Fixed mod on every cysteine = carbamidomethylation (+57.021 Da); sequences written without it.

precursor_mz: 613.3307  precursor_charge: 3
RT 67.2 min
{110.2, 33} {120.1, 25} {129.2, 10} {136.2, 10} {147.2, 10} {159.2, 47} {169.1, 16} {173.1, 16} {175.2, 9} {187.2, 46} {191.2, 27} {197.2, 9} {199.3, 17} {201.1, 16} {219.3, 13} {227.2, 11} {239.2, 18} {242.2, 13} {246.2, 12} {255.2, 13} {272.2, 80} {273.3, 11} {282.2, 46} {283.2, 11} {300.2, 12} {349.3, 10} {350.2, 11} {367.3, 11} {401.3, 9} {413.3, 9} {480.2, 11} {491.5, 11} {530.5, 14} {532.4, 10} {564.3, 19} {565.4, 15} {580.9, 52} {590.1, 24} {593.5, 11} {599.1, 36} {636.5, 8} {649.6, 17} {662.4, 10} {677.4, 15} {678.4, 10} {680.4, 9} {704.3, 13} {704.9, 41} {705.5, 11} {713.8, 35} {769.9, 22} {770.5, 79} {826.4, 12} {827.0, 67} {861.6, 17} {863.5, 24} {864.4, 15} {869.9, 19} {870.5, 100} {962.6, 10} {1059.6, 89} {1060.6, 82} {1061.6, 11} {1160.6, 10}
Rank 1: VSLLQTHPVGELYEPR, almost certain
PTMs: none
Theoretical neutral mass: 1836.9734 Da
Mass error: -1.7 ppm
Bond coverage: 14 of 15
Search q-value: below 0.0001
Explained peaks: y9 1059.6, y2 272.2, a2 159.2, b3-H2O 282.2, b2 187.2, y10 2+ 599.1, y12 2+ 713.8, immonium H 110.2, y7 863.5, y13 2+ 769.9, y4 564.3, y15 2+ 869.9, y11 2+ 649.6, b2-H2O 169.1, y3 2+ 201.1, y5 677.4, y7 M+1 864.4, y9 2+ 530.5, y2-NH3 255.2, y14 2+ 826.4, b3 300.2, immonium Y 136.2, y8 962.6, y1 175.2, y3 401.3, b4 413.3

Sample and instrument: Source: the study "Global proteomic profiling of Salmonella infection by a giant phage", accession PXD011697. Proteins were subjected to digestion with trypsin. Acquired on Orbitrap Fusion Lumos. Expect fragment mass errors of up to 0.5 m/z.